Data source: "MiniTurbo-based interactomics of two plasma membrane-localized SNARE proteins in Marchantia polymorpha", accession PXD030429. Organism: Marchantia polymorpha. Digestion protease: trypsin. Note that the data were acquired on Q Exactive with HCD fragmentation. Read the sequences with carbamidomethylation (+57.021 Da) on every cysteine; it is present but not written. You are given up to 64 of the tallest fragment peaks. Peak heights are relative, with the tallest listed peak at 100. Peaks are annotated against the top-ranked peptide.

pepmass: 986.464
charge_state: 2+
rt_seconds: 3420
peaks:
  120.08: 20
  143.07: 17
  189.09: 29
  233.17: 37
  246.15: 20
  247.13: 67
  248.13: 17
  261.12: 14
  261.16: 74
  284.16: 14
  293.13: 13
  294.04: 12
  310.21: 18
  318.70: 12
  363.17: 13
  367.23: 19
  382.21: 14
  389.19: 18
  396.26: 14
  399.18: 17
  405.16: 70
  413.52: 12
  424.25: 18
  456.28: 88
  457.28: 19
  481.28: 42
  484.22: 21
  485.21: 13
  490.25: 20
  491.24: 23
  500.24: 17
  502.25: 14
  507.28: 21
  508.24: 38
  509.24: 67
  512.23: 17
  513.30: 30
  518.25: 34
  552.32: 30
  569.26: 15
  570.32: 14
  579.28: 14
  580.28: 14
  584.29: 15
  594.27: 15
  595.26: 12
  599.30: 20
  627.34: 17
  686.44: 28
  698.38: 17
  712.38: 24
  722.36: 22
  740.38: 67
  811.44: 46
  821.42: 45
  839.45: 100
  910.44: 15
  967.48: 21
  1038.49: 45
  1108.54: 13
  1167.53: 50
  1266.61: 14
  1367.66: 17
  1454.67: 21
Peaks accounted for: [(189.09, "b2"), (405.16, "b4"), (484.22, "y4"), (490.25, "a5"), (491.24, "y9^2"), (500.24, "b5-18"), (518.25, "b5"), (594.27, "y5-18"), (595.26, "y5-17"), (910.44, "y8"), (1038.49, "y10"), (1167.53, "y11"), (1266.61, "y12"), (1367.66, "y13"), (1454.67, "y14")]
Peptide: TSTDISTVEGAAQVQHEAQ, probability 0.99
Elemental formula: C80H130N24O34
Monoisotopic mass: 1970.9181 Da
Measured neutral mass: 1970.913 Da
Termini: one end was not made by the enzyme
Residues the ladder does not order: T1-S2, T3-D4, A12-Q15, H16-Q19